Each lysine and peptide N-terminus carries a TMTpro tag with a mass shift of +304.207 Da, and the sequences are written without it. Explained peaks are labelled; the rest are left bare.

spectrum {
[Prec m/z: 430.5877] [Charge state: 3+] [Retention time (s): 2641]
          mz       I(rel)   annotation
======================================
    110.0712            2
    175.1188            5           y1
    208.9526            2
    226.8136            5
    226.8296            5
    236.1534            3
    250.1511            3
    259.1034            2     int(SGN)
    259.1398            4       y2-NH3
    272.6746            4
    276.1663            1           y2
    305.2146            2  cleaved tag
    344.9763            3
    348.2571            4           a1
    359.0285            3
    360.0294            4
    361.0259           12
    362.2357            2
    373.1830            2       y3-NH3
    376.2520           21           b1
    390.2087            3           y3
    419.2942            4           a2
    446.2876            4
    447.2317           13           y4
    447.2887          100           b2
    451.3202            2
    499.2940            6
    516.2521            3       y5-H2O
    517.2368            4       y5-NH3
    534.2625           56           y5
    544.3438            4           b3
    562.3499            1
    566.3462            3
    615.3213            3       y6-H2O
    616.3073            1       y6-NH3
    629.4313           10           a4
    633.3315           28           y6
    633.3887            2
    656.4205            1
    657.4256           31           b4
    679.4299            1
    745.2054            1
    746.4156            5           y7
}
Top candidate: AAPLVSGNTR
Probability: 99%
Modified residues: only the fixed ones | Precursor mass error: -0.9 ppm | Measured neutral mass: 1288.741 Da | Residues whose order the peaks leave open: none

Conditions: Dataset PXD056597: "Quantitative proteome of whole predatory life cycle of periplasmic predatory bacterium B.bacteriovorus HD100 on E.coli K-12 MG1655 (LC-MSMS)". This one is from Bdellovibrio bacteriovorus HD100. Conditions of this sample: strain: HD100 and K-12 MG1655; material: cell pellet; genotype: wild type; medium: Ca/HEPES buffer. Protein cleavage by trypsin. Instrument of acquisition: Orbitrap Fusion Lumos.